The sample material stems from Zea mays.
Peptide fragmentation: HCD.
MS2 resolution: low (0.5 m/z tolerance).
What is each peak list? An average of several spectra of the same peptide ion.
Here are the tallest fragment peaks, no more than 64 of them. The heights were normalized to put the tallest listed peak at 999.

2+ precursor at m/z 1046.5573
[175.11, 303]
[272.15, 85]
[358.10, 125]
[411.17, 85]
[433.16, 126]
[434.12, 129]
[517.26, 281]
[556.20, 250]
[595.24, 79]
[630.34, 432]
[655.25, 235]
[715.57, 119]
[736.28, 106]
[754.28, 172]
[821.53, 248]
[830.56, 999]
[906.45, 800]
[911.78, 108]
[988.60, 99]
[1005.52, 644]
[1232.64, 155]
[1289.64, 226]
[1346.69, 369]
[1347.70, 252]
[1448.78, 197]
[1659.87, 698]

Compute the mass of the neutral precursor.
First m/z − 1.00728, then × 2: 2091.100 Da.

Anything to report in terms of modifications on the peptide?
No, none to report.

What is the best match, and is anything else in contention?
1. VLGYPDTGGQVVYILDQVR (prob. 99%)

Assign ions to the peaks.
y1 = 175.11 | b4 = 433.16 | y4 = 517.26 | y5 = 630.34 | y13-H2O^2 = 715.57 | y15-H2O^2 = 821.53 | y15^2 = 830.56 | y7 = 906.45 | y16^2 = 911.78 | y8 = 1005.52 | y10 = 1232.64 | y11 = 1289.64 | y12 = 1346.69 | y12 13C = 1347.70 | y15 = 1659.87

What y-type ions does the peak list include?
y1, y4, y5, y7, y8, y10, y11, y12, y15 and y16.